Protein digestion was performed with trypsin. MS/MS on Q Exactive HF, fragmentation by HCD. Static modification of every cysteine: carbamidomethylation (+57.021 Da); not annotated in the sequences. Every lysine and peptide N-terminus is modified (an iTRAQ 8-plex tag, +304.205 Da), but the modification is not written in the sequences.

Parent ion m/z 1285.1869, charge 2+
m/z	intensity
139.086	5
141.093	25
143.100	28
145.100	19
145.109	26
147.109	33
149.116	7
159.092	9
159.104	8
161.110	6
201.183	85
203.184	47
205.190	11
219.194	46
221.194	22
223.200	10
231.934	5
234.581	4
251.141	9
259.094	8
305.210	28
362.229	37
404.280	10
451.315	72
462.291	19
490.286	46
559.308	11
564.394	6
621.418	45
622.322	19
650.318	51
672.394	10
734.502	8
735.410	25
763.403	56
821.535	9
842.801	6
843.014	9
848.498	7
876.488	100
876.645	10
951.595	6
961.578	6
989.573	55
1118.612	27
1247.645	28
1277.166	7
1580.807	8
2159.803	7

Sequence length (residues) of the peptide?
17 residues.

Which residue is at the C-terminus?
Lysine, written K.

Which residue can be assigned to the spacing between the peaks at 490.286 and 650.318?
The separation is 160.032, consistent with cysteine (C) with carbamidomethylation at residue mass 160.031.

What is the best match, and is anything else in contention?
{"GQCLLIEEWADESLGLK": "high"}

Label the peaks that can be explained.
451.315 = y1; 564.394 = y2; 621.418 = y3; 734.502 = y4; 821.535 = y5; 1580.807 = y11; 362.229 = b1; 490.286 = b2; 650.318 = b3; 763.403 = b4; 876.488 = b5; 989.573 = b6; 1118.612 = b7; 1247.645 = b8; 462.291 = a2; 622.322 = a3; 735.410 = a4; 961.578 = a6; 159.092 = imm W; 305.210 = tag ion

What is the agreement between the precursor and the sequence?
The error is -4.9 ppm, given a calculated m/z of 1285.1932.

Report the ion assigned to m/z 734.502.
The peak at m/z 734.502 is y4: the last 4 residues (LGLK), charge 1+.